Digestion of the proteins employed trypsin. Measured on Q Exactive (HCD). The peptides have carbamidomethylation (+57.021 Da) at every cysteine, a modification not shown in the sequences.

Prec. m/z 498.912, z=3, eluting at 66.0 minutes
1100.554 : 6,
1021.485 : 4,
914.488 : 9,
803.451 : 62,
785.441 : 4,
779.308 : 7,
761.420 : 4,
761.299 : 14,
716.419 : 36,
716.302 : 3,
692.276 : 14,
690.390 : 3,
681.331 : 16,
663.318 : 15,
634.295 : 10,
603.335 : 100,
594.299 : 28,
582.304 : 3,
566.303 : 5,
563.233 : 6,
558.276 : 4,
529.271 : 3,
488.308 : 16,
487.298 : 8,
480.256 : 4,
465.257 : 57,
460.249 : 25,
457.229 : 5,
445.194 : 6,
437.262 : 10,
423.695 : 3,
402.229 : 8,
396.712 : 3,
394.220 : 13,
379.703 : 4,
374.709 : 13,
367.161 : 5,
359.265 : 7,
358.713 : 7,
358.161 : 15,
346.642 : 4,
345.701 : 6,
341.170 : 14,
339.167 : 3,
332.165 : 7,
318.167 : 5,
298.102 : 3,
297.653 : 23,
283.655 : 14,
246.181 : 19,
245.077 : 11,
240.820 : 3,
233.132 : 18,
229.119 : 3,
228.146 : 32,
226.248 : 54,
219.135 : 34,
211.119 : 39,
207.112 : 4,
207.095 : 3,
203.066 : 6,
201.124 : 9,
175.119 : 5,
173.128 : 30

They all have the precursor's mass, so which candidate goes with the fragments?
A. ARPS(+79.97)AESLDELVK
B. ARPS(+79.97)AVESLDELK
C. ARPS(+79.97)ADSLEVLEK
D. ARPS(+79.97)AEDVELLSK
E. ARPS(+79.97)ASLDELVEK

A fits best. Matched b and y ions by option: 14 for A, 3 for B, 4 for C, 7 for D and 4 for E.

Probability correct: 99%
Matched peaks: 173.128 (internal SL-CO); 201.124 (internal SL); 211.119 (b2-NH3); 228.146 (b2); 229.119 (internal LD); 233.132 (b5-H3PO4^2); 245.077 (internal DE); 246.181 (y2); 297.653 (b6-H3PO4^2); 341.170 (b7-H3PO4^2); 346.642 (b6^2); 358.161 (internal LDE); 358.713 (y6^2); 359.265 (y3); 394.220 (b4-H3PO4); 402.229 (y7^2); 445.194 (internal ESLD); 457.229 (internal DELV); 465.257 (b5-H3PO4); 488.308 (y4); 563.233 (b5); 594.299 (b6-H3PO4); 603.335 (y5); 634.295 (y11^2); 681.331 (b7-H3PO4); 692.276 (b6); 716.419 (y6); 761.299 (b7-H2O); 779.308 (b7); 785.441 (y7-H2O); 803.451 (y7); 914.488 (y8-H2O)